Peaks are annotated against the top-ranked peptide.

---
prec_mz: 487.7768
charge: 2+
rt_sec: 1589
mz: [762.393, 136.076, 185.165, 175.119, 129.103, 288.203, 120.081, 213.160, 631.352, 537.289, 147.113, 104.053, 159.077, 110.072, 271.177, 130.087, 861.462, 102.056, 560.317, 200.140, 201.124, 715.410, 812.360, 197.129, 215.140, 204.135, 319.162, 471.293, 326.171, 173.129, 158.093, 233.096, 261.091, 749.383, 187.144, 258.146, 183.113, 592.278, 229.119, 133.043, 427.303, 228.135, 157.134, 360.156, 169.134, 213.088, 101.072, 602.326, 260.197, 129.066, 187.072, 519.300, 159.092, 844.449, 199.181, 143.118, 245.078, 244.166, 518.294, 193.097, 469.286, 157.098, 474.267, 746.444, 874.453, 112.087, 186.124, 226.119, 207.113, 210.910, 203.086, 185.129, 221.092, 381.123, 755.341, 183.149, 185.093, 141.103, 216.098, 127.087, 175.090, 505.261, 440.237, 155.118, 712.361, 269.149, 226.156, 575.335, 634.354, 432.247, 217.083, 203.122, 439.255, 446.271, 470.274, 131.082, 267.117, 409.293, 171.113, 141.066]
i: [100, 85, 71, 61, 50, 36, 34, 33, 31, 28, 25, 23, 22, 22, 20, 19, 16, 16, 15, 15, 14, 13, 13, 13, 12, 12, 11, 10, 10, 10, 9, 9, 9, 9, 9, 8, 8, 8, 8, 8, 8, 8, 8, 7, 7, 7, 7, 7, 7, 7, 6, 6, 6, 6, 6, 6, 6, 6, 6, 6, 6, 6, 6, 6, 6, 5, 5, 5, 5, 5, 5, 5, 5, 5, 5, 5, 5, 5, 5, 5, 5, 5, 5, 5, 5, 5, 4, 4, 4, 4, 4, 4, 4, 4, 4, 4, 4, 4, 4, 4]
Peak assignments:
y_1 +R 175.119
y_2 +L 288.203
y_4 +SA 446.271
y_5 +N 560.317
y_6 +A 631.352
y_7 +M 762.393
y_8 +V 861.462
b_2 +IV 213.160
y_1-NH3 158.093
y_2-NH3 271.177
a_2 185.165
imm. M 104.053
imm. R-NH3 112.087
Best hit: IVMANSALR - 99%
Modifications: none
Calculated monoisotopic mass: 973.5379 Da
Precursor mass error: +1.2 ppm
Share of listed intensity explained: 34%
Cleavages seen: 7 of 8
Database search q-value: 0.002
Residues whose order the peaks leave open: S6-A7

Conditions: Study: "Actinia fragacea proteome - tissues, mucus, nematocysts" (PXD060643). The sample material stems from Actinia fragacea. Enzymatic digestion was performed using trypsin. The mass spectrometer used was Q Exactive HF, with HCD as the fragmentation method.